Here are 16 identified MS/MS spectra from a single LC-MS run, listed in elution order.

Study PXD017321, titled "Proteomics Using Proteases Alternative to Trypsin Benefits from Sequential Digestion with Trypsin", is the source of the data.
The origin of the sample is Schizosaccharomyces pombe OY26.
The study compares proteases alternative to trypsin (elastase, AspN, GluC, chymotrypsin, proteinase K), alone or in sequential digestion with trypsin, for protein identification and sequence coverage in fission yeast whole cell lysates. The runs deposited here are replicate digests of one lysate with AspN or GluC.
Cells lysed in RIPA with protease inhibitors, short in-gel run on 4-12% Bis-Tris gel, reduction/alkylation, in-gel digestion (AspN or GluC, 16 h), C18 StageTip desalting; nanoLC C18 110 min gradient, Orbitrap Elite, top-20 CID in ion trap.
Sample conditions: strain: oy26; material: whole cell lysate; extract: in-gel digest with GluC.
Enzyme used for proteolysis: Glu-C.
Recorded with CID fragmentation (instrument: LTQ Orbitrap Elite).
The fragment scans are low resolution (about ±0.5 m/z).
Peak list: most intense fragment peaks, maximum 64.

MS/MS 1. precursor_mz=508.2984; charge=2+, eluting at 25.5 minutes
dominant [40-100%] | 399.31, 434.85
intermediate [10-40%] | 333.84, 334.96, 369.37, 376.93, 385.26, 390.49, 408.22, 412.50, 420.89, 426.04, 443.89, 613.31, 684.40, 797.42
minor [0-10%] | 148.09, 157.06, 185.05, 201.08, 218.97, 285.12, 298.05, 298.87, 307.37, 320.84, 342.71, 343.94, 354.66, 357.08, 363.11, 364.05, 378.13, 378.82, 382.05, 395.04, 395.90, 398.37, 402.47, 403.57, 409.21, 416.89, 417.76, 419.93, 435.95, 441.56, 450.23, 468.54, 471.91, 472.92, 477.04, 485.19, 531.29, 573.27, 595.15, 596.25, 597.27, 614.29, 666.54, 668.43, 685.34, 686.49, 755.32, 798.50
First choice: AERKKALAE
Probability correct: 99%
Modifications: none; Formula: C43H78N14O14; Precursor mass error: +0.1 ppm; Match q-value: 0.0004; Protein: Eukaryotic translation initiation factor 4 gamma (tif471, Q10475)
Assignments: b8++ 434.85 | b7++ or y7-H2O++ 399.31 | y7++ 408.22 | b6 684.40 | b7 797.42 | b5 613.31 | y2 218.97 | b3 357.08 | b4 485.19 | b6 M+1 685.34 | b5 M+1 614.29 | y5 531.29 | y1 148.09 | b5-NH3 596.25

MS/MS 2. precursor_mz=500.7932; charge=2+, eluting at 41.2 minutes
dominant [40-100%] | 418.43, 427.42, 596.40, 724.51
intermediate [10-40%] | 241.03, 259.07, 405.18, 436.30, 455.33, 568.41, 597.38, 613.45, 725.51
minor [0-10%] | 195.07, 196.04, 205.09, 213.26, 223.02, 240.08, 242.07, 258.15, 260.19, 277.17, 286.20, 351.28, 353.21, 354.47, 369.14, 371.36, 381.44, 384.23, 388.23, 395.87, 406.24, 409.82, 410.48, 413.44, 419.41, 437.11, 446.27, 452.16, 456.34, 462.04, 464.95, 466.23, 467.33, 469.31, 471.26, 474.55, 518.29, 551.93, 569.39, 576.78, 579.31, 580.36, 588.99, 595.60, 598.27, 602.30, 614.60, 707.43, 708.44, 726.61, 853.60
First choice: RINVIKEE
Probability correct: 95%
Modifications: none; Formula: C43H77N13O14; Precursor mass error: +0.6 ppm; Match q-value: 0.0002; Protein: Fatty acid synthase subunit alpha (fas2, Q10289)
Assignments: b5 596.40 | b7++ 427.42 | b6 724.51 | y2-H2O 259.07 | b5 M+1 597.38 | b6 M+1 725.51 | y3 405.18 | a5 568.41 | b5-NH3 579.31 | b3 384.23 | y3 M+1 406.24 | y4 518.29 | b6-NH3 707.43 | y2 277.17 | b4-NH3 466.23 | y3-NH3 388.23 | b6-NH3 M+1 708.44 | b5-NH3 M+1 580.36

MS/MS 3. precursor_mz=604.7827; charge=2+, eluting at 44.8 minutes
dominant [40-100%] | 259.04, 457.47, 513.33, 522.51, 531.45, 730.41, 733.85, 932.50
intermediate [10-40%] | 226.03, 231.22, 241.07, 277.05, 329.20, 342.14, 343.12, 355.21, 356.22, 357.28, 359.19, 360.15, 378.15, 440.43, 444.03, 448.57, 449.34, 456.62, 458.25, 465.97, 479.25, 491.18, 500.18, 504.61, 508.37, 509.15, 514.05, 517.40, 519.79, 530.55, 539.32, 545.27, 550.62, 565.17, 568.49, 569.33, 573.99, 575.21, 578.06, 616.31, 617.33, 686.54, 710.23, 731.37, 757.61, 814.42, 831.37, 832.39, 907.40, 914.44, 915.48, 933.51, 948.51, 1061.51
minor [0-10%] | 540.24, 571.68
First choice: LGMSRANTTEE
Probability correct: 99%
Modifications: none; Formula: C47H81N15O20S; Precursor mass error: +0.5 ppm; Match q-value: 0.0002; Protein: Uncharacterized protein C16H5.12c (SPBC16H5.12c, O42947)
Assignments: b9 932.50 | b7 730.41 | b10++ 531.45 | b8 831.37 | y3-H2O 360.15 | b5 545.27 | b10 1061.51 | y3 378.15 | b9 M+1 933.51 | b7 M+1 731.37 | b8 M+1 832.39 | y8 907.40 | y4 479.25 | b6 616.31 | y2 277.05 | y9++ 519.79 | b9-NH3 915.48 | b9-H2O 914.44 | b8-NH3 814.42

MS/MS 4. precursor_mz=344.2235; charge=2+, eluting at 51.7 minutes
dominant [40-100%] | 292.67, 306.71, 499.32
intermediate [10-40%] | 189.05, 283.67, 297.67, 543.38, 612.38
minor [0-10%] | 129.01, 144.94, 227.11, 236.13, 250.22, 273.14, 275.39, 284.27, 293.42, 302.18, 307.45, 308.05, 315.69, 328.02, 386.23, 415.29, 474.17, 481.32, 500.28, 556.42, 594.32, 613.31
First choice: GSKIIIG
Probability correct: 99%
Modifications: none; Formula: C31H58N8O9; Precursor mass error: -0.3 ppm; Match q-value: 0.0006; Protein: Cytochrome b-c1 complex subunit Rieske, mitochondrial (rip1, Q09154)
Assignments: b5 499.32 | b6++ or y6-H2O++ 306.71 | b6 612.38 | y2 189.05 | y5 543.38 | b6-H2O++ 297.67 | b5-H2O 481.32 | b5 M+1 500.28 | b2 144.94 | b3 273.14 | b4 386.23 | y3-H2O 284.27 | y4 415.29 | y6++ 315.69 | y3 302.18

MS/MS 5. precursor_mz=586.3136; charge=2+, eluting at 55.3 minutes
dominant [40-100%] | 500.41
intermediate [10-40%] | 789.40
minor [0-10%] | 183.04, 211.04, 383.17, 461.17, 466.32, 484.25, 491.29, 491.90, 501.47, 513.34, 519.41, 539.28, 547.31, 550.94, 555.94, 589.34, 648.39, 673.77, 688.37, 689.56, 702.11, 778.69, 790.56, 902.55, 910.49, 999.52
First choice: ATPITVKPESE
Probability correct: 99%
Modifications: none; Formula: C51H86N12O19; Precursor mass error: -0.5 ppm; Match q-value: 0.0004; Protein: Oxysterol-binding protein homolog C354.07c (SPBC354.07c, O43021)
Assignments: y9++ 500.41 | y7 789.40 | y9-H2O++ 491.29 | y6 688.37 | y4 461.17 | y9 999.52 | y6 M+1 689.56 | b5 484.25

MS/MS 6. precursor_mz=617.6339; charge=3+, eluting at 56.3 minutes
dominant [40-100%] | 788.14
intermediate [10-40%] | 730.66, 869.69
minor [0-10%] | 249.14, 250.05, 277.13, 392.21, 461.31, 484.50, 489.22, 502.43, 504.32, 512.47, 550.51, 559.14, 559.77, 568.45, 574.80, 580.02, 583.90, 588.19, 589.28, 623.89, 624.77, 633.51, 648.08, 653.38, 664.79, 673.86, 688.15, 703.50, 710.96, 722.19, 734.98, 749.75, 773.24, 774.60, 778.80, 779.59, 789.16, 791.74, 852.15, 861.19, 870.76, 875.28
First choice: LYDNVENGNEAKRSLE
Probability correct: 99%
Modifications: none; Formula: C77H123N23O30; Precursor mass error: -0.4 ppm; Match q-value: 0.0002; Protein: Probable ketol-acid reductoisomerase, mitochondrial (ilv5, P78827)
Assignments: y14++ 788.14 | y13++ 730.66 | y15++ 869.69 | y10++ 559.77 | a2 249.14 | y11++ 623.89 | b2 277.13 | y9++ 502.43 | y15+++ 580.02 | y6 703.50

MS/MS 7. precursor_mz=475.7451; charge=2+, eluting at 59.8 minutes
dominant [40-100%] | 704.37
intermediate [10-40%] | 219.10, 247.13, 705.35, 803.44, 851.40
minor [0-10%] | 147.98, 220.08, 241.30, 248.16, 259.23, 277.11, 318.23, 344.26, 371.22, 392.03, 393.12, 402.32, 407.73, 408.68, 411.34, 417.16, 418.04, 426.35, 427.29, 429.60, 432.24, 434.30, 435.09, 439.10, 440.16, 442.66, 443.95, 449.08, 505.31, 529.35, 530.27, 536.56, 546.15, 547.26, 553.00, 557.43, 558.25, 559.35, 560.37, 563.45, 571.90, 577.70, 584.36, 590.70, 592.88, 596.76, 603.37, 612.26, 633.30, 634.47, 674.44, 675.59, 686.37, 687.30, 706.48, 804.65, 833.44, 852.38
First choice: VFAKLDEE
Probability correct: 99%
Modifications: none; Formula: C43H67N9O15; Precursor mass error: -0.0 ppm; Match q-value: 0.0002; Protein: Uncharacterized oxidoreductase C215.11c (SPBC215.11c, O94315)
Assignments: y6 704.37 | a2 219.10 | b2 247.13 | y6 M+1 705.35 | y7 851.40 | b7 803.44 | y5 633.30 | y6-H2O 686.37 | y7++ 426.35 | b6 674.44 | y7 M+1 852.38 | y1 147.98 | y2-H2O 259.23 | b7++ 402.32 | b3 318.23 | b6 M+1 675.59 | y5 M+1 634.47

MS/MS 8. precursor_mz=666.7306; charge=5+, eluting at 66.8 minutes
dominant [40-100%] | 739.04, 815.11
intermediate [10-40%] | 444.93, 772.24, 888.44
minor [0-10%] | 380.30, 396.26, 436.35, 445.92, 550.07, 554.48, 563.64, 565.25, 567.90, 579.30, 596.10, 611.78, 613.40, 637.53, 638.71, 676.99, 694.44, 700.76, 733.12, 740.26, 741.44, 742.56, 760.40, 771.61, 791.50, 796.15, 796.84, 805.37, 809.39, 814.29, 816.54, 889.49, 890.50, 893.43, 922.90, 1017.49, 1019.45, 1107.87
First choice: ILSDPVRRRQFDSVDENADVEPPESTTKE
Probability correct: 90%
Modifications: none; Formula: C140H225N41O53; Precursor mass error: -0.2 ppm; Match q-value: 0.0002; Protein: Zuotin (zuo1, Q9Y7I8)
Assignments: b21+++ 815.11 | b19+++ 739.04 | y8++ 444.93 | y8 888.44 | y8 M+1 889.49 | y7 791.50 | b12++ 742.56

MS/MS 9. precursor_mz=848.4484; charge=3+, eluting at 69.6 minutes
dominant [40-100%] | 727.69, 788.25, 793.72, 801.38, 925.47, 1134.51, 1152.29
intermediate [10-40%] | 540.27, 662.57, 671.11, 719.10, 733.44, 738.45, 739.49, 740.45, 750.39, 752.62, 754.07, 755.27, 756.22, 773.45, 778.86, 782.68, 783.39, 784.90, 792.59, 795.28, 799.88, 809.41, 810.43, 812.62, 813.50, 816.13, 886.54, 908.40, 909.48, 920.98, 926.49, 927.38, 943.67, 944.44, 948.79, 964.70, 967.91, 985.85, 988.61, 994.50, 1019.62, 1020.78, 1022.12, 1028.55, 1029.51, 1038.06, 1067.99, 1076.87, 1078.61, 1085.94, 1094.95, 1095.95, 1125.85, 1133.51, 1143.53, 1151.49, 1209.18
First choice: QLNNSTDAVPKKLDASKASSLNLE
Probability correct: 99%
Modifications: none; Formula: C107H183N31O40; Precursor mass error: -0.2 ppm; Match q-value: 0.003; Protein: Transaldolase (tal1, O42700)
Assignments: y15++ 801.38 | y11 1134.51 | b9-H2O 925.47 | y10 1019.62 | b9-H2O M+1 926.49 | y22++ or b11-NH3 1151.49 | y10 M+1 1020.78 | b5-NH3 540.27 | y14++ 752.62 | y7 733.44 | b7 773.45 | b20++ or y20-H2O++ 1028.55 | y18++ 943.67

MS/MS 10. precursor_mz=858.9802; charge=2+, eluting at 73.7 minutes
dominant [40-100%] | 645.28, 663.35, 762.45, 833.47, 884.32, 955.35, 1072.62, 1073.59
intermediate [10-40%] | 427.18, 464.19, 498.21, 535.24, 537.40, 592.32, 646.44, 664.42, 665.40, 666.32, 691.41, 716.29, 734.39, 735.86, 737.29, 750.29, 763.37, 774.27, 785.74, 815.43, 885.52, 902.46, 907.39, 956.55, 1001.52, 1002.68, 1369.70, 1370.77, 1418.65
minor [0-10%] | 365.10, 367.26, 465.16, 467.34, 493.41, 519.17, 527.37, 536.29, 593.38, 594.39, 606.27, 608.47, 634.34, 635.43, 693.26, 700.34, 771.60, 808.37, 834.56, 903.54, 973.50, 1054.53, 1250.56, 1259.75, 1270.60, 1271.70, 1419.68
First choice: VAKPAPVVAPAAPTVEAE
Probability correct: 99%
Modifications: none; Formula: C78H129N19O24; Precursor mass error: +0.0 ppm; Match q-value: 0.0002; Protein: H/ACA ribonucleoprotein complex subunit cbf5 (cbf5, O14007)
Assignments: b12 1072.62 | y9 884.32 | y6 645.28 | b8 762.45 | b7 663.35 | y10 955.35 | b9 833.47 | b12 M+1 1073.59 | b11 1001.52 | b8 M+1 763.37 | b7 M+1 664.42 | y10 M+1 956.55 | b15 1369.70 | y6 M+1 646.44 | y7 716.29 | b15 M+1 1370.77 | y15 1418.65 | b11 M+1 1002.68 | a8 734.39 | b9-H2O 815.43 | y15 M+1 1419.68 | a7 635.43 | b14 1270.60 | b14 M+1 1271.70 | y13 1250.56 | b5 467.34 | a11 973.50 | b9 M+1 834.56

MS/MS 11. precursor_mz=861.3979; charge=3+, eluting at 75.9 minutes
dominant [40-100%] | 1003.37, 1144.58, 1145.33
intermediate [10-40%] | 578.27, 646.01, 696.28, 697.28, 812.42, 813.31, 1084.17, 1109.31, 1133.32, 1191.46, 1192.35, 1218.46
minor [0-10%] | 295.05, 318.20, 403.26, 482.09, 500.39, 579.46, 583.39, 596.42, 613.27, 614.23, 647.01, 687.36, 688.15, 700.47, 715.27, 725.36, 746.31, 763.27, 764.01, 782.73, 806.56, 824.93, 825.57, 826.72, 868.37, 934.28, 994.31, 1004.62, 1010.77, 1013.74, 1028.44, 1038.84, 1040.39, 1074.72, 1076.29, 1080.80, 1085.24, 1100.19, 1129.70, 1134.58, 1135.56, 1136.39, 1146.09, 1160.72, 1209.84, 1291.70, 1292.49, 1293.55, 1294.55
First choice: VYDNKSNRTLVTPC[+57.0215]SPGDPDAFE
Probability correct: 90%
Modifications: carbamidomethylation on C14; Formula: C110H168N30O40S; Precursor mass error: -1.4 ppm; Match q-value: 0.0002; Protein: Suppressor protein of bem1/bed5 double mutants (vps4, Q09803)
Assignments: b18++ 1003.37 | b21++ 1144.58 | b11++ 646.01 | b22++ 1218.46 | b12++ 696.28 | y11 or b10 1191.46 | y5 578.27 | b22+++ 812.42 | b20++ 1109.31 | y12 1292.49 | b14++ 824.93 | y12 M+1 1293.55 | y9 934.28 | y21++ 1160.72 | y2 295.05

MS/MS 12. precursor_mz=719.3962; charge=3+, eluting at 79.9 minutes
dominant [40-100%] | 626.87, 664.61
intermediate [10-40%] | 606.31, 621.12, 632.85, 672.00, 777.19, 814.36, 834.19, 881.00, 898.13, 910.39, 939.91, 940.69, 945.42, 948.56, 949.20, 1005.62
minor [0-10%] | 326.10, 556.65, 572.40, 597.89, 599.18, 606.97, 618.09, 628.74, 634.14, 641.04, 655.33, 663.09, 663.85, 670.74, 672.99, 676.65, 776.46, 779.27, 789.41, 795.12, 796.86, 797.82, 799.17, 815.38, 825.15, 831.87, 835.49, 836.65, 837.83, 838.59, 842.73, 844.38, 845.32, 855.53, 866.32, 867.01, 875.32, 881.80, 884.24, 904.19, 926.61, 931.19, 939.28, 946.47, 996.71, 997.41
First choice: AGSIKKNSNVLVMPINQTLE
Probability correct: 90%
Modifications: none; Formula: C93H162N26O30S; Precursor mass error: -0.1 ppm; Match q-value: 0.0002; Protein: Eukaryotic peptide chain release factor GTP-binding subunit (sup35, O74718)
Assignments: b13++ 672.00 | b18-H2O++ or b18-NH3++ 939.91 | b18+++ 632.85 | b15++ 777.19 | b17++ 898.13 | b18++ 948.56 | y7 814.36 | b12++ 606.31 | b16++ 834.19 | y8 945.42 | y7 M+1 815.38 | y8 M+1 946.47

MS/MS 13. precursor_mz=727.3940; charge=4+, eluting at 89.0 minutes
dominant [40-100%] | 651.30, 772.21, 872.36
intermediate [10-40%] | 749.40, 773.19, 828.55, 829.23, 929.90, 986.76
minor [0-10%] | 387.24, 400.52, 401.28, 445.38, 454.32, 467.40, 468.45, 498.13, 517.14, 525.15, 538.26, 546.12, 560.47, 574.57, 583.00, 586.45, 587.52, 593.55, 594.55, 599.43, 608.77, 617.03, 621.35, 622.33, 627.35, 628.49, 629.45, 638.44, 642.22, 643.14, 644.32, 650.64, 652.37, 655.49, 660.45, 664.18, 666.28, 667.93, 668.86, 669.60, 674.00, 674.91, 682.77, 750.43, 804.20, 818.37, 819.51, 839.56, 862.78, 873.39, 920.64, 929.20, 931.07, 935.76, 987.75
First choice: VMRAYKSVNDSIIEPISFIVPRRSE
Probability correct: 99%
Modifications: none; Formula: C129H212N36O38S; Precursor mass error: -0.5 ppm; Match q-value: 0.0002; Protein: Coronin-like protein crn1 (crn1, O13923)
Assignments: y13++ 772.21 | y11++ 651.30 | y15++ 872.36 | y17++ 986.76 | y14++ 828.55 | y16++ 929.90 | b6 749.40 | b5 621.35 | b3 387.24 | b6 M+1 750.43

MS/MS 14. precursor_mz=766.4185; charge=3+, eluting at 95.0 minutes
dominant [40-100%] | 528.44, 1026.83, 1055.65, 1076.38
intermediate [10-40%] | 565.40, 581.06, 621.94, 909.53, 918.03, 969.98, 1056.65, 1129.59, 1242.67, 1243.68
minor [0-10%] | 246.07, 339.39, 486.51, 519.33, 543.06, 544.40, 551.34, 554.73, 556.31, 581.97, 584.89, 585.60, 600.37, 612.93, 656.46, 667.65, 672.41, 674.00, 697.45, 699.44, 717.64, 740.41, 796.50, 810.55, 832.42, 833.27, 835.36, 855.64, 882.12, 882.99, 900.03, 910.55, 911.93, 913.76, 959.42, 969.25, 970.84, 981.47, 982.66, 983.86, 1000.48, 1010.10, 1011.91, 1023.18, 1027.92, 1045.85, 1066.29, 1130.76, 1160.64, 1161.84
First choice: FGEPLKSQIEIPDDQKLIVQ
Probability correct: 99%
Modifications: none; Formula: C104H169N25O33; Precursor mass error: +1.0 ppm; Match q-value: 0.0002; Protein: Uncharacterized protein C15A10.07 (SPAC15A10.07, O13727)
Assignments: b18++ 1026.83 | b19++ 1076.38 | y9++ 528.44 | y9 1055.65 | b11 1242.67 | y9 M+1 1056.65 | b11++ 621.94 | b10 1129.59 | b11 M+1 1243.68 | b17++ 969.98 | b10++ 565.40 | y10++ 584.89 | b10 M+1 1130.76 | b6 672.41 | y2 246.07 | y5 600.37 | b5 544.40 | b9 1000.48

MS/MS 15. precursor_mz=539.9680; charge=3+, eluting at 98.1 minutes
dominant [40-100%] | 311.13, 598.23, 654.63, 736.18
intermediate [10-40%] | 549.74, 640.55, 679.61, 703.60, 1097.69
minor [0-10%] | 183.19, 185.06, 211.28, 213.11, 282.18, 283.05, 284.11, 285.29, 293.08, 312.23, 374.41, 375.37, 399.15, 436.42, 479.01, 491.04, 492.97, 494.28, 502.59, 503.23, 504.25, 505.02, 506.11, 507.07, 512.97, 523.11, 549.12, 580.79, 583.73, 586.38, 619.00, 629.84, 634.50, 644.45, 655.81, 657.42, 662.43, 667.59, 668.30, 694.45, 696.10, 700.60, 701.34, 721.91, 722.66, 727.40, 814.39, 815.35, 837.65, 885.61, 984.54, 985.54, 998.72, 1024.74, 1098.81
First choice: VIAPKEGAAFIPIYE
Probability correct: 99%
Modifications: none; Formula: C78H120N16O21; Precursor mass error: +0.5 ppm; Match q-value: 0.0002
Assignments: b13++ 654.63 | b14++ 736.18 | y2 311.13 | b12++ 598.23 | y13++ 703.60 | b11 1097.69 | b11++ 549.74 | y12++ 668.30 | y5 634.50 | b10++ 492.97 | b3 284.11 | b10 984.54 | b11 M+1 1098.81 | y4-H2O 503.23 | b2 213.11 | y2-H2O 293.08 | b9 837.65 | b10 M+1 985.54

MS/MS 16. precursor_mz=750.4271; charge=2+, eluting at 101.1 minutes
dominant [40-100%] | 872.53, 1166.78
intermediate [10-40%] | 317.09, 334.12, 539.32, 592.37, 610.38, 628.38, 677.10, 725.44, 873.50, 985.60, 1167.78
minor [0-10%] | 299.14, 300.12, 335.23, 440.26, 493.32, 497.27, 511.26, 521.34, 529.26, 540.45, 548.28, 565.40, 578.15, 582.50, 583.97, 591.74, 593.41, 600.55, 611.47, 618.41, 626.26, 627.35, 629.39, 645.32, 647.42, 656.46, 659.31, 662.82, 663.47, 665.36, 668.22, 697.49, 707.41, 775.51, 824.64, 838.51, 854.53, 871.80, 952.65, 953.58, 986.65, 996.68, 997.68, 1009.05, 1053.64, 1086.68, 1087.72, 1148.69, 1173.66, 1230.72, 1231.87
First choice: VAVGSTLPKVTLWE
Probability correct: 99%
Modifications: none; Formula: C70H114N16O20; Precursor mass error: +0.1 ppm; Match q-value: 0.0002; Protein: Peroxisomal membrane associated protein 20 (pmp20, O14313)
Assignments: y7 872.53 | b12 1166.78 | y7 M+1 873.50 | b13++ 677.10 | b12 M+1 1167.78 | b7 628.38 | b7-H2O 610.38 | y8 985.60 | y2 334.12 | b8 725.44 | b10 952.65 | y11 1230.72 | y9 1086.68 | b11 1053.64 | b7-H2O M+1 611.47 | y11 M+1 1231.87 | y8 M+1 986.65 | y8++ 493.32 | b12-H2O 1148.69 | y10 1173.66 | b8-H2O 707.41 | b10 M+1 953.58 | y7-H2O 854.53 | y6 775.51 | y5 647.42 | b6-H2O 497.27 | y9 M+1 1087.72 | a8 697.49 | y4 548.28 | y12++ 665.36